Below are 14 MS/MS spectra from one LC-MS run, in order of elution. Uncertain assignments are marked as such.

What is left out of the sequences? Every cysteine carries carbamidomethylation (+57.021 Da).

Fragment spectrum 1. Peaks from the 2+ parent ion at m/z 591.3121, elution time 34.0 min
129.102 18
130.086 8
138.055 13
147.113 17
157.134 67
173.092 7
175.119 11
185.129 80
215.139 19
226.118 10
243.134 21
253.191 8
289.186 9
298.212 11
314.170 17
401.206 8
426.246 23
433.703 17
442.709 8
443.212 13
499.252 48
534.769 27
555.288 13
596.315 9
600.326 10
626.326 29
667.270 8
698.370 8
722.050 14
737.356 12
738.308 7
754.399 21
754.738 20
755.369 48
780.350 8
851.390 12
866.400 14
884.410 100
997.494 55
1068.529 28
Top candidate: IALEEAEHAAK 99%
Peak labels:
- 129.102: y1-H2O+
- 130.086: y1-NH3+
- 147.113: y1+
- 157.134: a2+
- 185.129: b2+
- 215.139: internal LE-CO
- 243.134: internal LE
- 289.186: y3+
- 298.212: b3+
- 314.170: internal ALE
- 426.246: y4+
- 433.703: y8-H2O++
- 442.709: y8++
- 443.212: internal ALEE
- 499.252: y9++
- 534.769: y10++
- 555.288: y5+
- 626.326: y6+
- 737.356: y7-H2O+
- 755.369: y7+
- 866.400: y8-H2O+
- 884.410: y8+
- 997.494: y9+
- 1068.529: y10+

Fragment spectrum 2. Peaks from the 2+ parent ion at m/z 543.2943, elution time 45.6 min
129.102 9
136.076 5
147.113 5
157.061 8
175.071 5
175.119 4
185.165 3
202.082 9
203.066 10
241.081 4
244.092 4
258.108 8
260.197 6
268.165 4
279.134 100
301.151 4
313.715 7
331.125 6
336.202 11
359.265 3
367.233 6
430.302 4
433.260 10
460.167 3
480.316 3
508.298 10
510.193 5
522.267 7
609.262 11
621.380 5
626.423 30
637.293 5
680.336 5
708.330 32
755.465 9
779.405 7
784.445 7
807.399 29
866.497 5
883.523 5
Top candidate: SDQEPVAVLK 99%
Peak labels:
- 129.102: y1-H2O+
- 147.113: y1+
- 175.071: a2+
- 203.066: b2+
- 260.197: y2+
- 268.165: internal PVA
- 313.715: y6++
- 331.125: b3+
- 359.265: y3+
- 367.233: internal PVAV
- 430.302: y4+
- 433.260: y8-H2O++
- 460.167: b4+
- 480.316: internal PVAVL
- 626.423: y6+
- 755.465: y7+
- 866.497: y8-NH3+
- 883.523: y8+

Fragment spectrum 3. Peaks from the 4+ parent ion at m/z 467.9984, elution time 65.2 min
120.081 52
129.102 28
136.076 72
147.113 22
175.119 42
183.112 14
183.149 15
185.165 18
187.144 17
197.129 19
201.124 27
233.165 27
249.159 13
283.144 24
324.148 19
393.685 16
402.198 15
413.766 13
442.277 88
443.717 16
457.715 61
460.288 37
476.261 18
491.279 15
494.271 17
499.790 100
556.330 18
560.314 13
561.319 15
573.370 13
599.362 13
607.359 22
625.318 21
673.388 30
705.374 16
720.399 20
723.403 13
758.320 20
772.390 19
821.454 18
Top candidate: unassigned

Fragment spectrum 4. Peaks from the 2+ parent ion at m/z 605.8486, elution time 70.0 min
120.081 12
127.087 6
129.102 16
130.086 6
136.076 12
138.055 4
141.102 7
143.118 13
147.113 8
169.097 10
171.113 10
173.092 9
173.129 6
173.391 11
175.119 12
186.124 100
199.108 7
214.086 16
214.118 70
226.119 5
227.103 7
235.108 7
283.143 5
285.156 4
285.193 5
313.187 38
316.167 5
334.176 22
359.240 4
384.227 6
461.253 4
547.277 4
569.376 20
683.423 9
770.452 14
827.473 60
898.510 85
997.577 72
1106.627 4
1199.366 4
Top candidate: NVVAGSNPIALR 99%
Peak labels:
- 143.118: internal VA-CO
- 171.113: internal VA
- 175.119: y1+
- 186.124: a2+
- 214.118: b2+
- 285.193: a3+
- 313.187: b3+
- 359.240: y3+
- 384.227: b4+
- 569.376: y5+
- 683.423: y6+
- 770.452: y7+
- 827.473: y8+
- 898.510: y9+
- 997.577: y10+

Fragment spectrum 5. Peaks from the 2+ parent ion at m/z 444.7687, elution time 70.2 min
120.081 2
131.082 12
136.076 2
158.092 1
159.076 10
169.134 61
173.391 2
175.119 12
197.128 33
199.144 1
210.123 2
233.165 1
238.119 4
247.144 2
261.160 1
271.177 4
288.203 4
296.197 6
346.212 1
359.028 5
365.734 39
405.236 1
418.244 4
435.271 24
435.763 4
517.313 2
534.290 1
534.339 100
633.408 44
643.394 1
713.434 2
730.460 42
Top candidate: GTPVVFIR 99%
Peak labels:
- 120.081: imm(F)
- 131.082: a2+
- 158.092: y1-NH3+
- 159.076: b2+
- 169.134: internal PV-CO
- 175.119: y1+
- 197.128: internal PV
- 199.144: internal VV
- 233.165: internal FI-CO
- 238.119: b3-H2O+
- 247.144: internal VF
- 261.160: internal FI
- 271.177: y2-NH3+
- 288.203: y2+
- 296.197: internal PVV
- 346.212: internal VVF
- 365.734: y6++
- 418.244: y3-NH3+
- 435.271: y3+
- 435.763: precursor-H2O++
- 517.313: y4-NH3+
- 534.339: y4+
- 633.408: y5+
- 713.434: y6-NH3+
- 730.460: y6+

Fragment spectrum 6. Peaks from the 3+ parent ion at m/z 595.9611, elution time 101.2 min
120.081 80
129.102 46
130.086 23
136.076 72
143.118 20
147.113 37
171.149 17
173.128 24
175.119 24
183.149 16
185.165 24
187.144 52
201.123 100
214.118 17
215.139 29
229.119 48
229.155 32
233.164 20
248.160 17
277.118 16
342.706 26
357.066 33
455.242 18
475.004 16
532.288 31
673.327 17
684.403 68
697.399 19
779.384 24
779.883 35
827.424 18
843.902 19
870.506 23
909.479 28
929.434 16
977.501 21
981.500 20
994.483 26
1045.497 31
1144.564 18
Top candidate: VEGGVEAVAM[Oxidation]EAHEITK 90%
Peak labels:
- 129.102: y1-H2O+
- 130.086: y1-NH3+
- 147.113: y1+
- 201.123: a2+
- 214.118: internal GGV
- 229.119: b2+
- 248.160: y2+
- 779.384: y15++
- 779.883: y15++ M+1
- 827.424: y7+
- 843.902: y16++
- 981.500: y9-CH4SO+
- 1045.497: y9+
- 1144.564: y10+

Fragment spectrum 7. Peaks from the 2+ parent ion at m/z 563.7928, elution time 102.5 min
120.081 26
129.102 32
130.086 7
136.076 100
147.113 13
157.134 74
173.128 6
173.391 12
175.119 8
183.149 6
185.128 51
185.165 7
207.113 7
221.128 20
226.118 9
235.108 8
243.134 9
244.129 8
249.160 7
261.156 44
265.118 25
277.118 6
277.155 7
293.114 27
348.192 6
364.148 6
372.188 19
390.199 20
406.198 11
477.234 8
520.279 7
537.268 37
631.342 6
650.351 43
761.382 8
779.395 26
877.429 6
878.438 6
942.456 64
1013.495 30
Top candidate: LAYELFENK 99%
Peak labels:
- 120.081: imm(F)
- 129.102: y1-H2O+
- 130.086: y1-NH3+
- 136.076: imm(Y)
- 147.113: y1+
- 157.134: a2+
- 185.128: b2+
- 207.113: internal AY-CO
- 235.108: internal AY
- 243.134: internal EL
- 244.129: y2-NH3+
- 261.156: y2+
- 265.118: internal YE-CO
- 277.118: internal FE
- 293.114: internal YE
- 348.192: b3+
- 364.148: internal AYE
- 372.188: y3-H2O+
- 390.199: y3+
- 406.198: internal YEL
- 477.234: b4+
- 537.268: y4+
- 650.351: y5+
- 761.382: y6-H2O+
- 779.395: y6+
- 942.456: y7+
- 1013.495: y8+

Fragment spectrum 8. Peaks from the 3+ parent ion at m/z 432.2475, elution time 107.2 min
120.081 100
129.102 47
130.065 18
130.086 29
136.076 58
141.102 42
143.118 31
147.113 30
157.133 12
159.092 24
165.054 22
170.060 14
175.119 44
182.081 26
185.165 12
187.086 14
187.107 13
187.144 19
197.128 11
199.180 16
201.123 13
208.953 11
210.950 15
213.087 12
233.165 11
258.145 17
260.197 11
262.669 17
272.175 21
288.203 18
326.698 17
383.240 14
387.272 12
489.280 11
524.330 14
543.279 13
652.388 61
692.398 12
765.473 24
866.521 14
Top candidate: LWETLGAHVLR 99%
Peak labels:
- 159.092: imm(W)
- 175.119: y1+
- 262.669: y4++
- 272.175: a2+
- 288.203: y2+
- 326.698: y6++
- 383.240: y7++
- 387.272: y3+
- 489.280: y9-H2O++
- 524.330: y4+
- 652.388: y6+
- 765.473: y7+
- 866.521: y8+

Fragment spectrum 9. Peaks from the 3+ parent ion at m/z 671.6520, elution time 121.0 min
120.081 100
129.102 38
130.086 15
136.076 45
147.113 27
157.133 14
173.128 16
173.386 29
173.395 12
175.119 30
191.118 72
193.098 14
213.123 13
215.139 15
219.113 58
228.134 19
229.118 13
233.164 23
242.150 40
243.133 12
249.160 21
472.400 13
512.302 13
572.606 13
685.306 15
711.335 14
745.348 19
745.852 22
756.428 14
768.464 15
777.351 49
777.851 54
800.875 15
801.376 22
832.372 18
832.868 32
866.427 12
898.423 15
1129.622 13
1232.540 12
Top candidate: AFLQPSHYDADEVM[Oxidation]FVK 90%
Peak labels:
- 120.081: imm(F)
- 129.102: y1-H2O+
- 130.086: y1-NH3+
- 136.076: imm(Y)
- 147.113: y1+
- 191.118: a2+
- 219.113: b2+
- 229.118: internal EV
- 242.150: internal LQ
- 685.306: y11++
- 745.348: y13-CH4SO++
- 745.852: y13-CH4SO++ M+1
- 777.351: y13++
- 777.851: y13++ M+1
- 832.372: y14-H2O++
- 832.868: y14-NH3++
- 1232.540: y10+

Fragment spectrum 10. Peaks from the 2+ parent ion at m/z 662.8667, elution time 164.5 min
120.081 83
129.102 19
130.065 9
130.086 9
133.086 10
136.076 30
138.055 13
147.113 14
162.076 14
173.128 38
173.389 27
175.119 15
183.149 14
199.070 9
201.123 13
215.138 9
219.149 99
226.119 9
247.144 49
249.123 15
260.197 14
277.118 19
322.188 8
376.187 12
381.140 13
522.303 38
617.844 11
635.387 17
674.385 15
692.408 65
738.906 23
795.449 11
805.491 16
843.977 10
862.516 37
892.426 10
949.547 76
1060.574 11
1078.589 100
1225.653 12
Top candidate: LFDSGLGISLFR 99%
Peak labels:
- 120.081: imm(F)
- 175.119: y1+
- 322.188: y2+
- 376.187: b3+
- 522.303: y4+
- 635.387: y5+
- 692.408: y6+
- 805.491: y7+
- 862.516: y8+
- 949.547: y9+

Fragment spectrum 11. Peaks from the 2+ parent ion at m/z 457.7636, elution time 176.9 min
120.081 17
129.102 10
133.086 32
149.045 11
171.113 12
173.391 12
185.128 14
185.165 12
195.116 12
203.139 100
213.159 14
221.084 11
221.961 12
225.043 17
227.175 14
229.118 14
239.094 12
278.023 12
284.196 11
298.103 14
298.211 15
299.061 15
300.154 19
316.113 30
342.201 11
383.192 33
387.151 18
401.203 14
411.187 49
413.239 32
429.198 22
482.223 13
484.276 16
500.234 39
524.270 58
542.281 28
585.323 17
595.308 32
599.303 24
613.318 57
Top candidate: EADILAVLA 99%
Peak labels:
- 171.113: internal AV
- 185.128: y2-H2O+
- 185.165: internal VL-CO
- 203.139: y2+
- 213.159: internal VL
- 227.175: internal IL
- 229.118: internal DI
- 284.196: y3-H2O+
- 298.103: b3-H2O+
- 298.211: internal ILA
- 300.154: internal ADI
- 316.113: b3+
- 342.201: internal DIL
- 401.203: a4+
- 411.187: b4-H2O+
- 413.239: internal ADIL
- 429.198: b4+
- 524.270: b5-H2O+
- 542.281: b5+
- 585.323: a6+
- 595.308: b6-H2O+
- 613.318: b6+

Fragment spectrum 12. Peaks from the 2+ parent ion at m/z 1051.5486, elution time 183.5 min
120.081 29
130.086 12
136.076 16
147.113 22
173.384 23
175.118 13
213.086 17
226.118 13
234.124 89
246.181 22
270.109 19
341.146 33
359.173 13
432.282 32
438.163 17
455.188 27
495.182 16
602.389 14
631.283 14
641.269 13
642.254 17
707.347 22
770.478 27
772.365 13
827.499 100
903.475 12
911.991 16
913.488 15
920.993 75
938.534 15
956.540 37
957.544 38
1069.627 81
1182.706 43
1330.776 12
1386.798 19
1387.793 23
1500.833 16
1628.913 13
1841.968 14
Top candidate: NFPDGANGFILEGPAGLSVVK 99%
Peak labels:
- 120.081: imm(F)
- 130.086: y1-NH3+
- 147.113: y1+
- 213.086: internal PD
- 226.118: internal GPA
- 234.124: a2+
- 246.181: y2+
- 270.109: internal PDG
- 341.146: internal PDGA
- 359.173: b3+
- 432.282: y4+
- 455.188: internal PDGAN
- 602.389: y6+
- 770.478: y8+
- 827.499: y9+
- 911.991: y19-H2O++
- 920.993: y19++
- 938.534: y10-H2O+
- 956.540: y10+
- 957.544: y10+ M+1
- 1069.627: y11+
- 1182.706: y12+
- 1386.798: y14+
- 1387.793: y14+ M+1
- 1500.833: y15+
- 1628.913: y17+

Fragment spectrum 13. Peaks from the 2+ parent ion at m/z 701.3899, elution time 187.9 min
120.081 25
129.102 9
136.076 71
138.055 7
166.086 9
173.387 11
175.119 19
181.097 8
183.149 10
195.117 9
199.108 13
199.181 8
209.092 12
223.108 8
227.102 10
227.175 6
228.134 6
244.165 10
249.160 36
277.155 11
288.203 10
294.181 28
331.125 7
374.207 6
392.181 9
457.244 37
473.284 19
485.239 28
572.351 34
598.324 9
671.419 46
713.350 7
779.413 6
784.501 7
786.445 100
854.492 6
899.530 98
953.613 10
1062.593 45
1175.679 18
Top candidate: EPLYLDVVNALR 99%
Peak labels:
- 136.076: imm(Y)
- 175.119: y1+
- 199.108: a2+
- 209.092: b2-H2O+
- 227.102: b2+
- 249.160: internal LY-CO
- 277.155: internal LY
- 288.203: y2+
- 374.207: internal PLY
- 392.181: internal YLD
- 473.284: y4+
- 485.239: b4-H2O+
- 572.351: y5+
- 598.324: b5-H2O+
- 671.419: y6+
- 713.350: b6-H2O+
- 786.445: y7+
- 899.530: y8+
- 1062.593: y9+
- 1175.679: y10+

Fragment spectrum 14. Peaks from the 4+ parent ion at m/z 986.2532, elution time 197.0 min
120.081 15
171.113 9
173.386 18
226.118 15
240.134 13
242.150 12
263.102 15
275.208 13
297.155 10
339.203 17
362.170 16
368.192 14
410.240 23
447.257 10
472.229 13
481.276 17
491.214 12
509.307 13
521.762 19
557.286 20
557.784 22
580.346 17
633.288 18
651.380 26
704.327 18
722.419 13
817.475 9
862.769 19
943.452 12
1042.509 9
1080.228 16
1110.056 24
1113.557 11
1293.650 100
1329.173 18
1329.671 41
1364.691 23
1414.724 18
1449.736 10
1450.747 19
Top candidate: FDVEAAAPVAAVAAVAGAAAPAEEEKDEFDVILSAVGDKK 90%
Peak labels:
- 120.081: imm(F)
- 240.134: internal AAP
- 242.150: internal VAA
- 263.102: b2+
- 275.208: y2+
- 339.203: internal AAPV
- 362.170: b3+
- 447.257: y4+
- 491.214: b4+
- 509.307: internal PVAAVA
- 633.288: b6+
- 704.327: b7+
- 817.475: y8+
- 1080.228: y33+++
- 1110.056: y20++
- 1450.747: y29++

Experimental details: Fecal microbes isolated by differential centrifugation; triflic acid protein extraction, reduction, alkylation, trypsin digestion (or FP-probe streptavidin enrichment); C18 desalting; 4 h nano C18 gradient; Orbitrap Fusion DDA, MS1 120K, MS2 30K. Experimental condition: organism: human gut microbiota; material: fecal microbes (stool). Peptides were generated by digestion with trypsin. Instrument: Orbitrap Fusion (fragmentation by HCD).